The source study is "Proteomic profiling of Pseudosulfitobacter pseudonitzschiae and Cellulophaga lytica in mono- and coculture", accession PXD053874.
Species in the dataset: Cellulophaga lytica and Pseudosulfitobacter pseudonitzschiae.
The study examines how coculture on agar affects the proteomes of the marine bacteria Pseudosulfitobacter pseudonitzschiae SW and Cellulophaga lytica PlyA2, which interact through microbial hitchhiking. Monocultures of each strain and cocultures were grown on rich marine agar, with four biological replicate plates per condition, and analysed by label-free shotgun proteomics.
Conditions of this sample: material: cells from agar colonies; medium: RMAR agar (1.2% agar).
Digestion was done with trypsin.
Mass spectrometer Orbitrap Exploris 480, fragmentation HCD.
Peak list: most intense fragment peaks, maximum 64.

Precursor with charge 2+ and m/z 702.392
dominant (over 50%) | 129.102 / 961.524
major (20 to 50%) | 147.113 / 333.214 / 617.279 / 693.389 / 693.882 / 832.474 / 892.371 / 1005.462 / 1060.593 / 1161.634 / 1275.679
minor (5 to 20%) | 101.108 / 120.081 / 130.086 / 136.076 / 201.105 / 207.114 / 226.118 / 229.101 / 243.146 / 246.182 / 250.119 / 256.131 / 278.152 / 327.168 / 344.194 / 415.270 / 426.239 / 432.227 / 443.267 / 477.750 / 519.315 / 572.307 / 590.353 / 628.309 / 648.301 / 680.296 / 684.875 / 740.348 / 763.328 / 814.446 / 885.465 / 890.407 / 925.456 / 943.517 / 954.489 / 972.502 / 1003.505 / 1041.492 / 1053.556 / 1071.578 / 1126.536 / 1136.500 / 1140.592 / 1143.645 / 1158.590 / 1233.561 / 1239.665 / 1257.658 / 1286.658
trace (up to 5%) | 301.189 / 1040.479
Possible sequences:
- KNTVEELASVSVK (very strong, 99%)
Elemental formula: C60H106N16O22; Monoisotopic mass: 1402.7668 Da; Intensity explained: 72%; Bonds covered: 11 of 12; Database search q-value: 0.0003; From protein: Type I phosphodiesterase/nucleotide pyrophosphatase (Celly_2080, F0REC6); Species: Cellulophaga lytica; Termini: one end was not made by the enzyme
Annotation: 101.108 a1, 129.102 y1-H2O, 130.086 y1-NH3, 147.113 y1, 226.118 b2-NH3, 243.146 b2, 246.182 y2, 327.168 b3-NH3, 333.214 y3, 344.194 b3, 415.270 a4, 426.239 b4-NH3, 443.267 b4, 477.750 b9-H2O(2+), 519.315 y5, 572.307 b5, 590.353 y6, 693.389 precursor-H2O(2+), 693.882 precursor-NH3(2+), 814.446 b7, 832.474 y8, 885.465 b8, 943.517 y9-H2O, 954.489 b9-H2O, 961.524 y9, 972.502 b9, 1053.556 b10-H2O, 1060.593 y10, 1071.578 b10, 1140.592 b11-H2O, 1143.645 y11-H2O, 1158.590 b11, 1161.634 y11, 1239.665 b12-H2O, 1257.658 b12, 1275.679 y12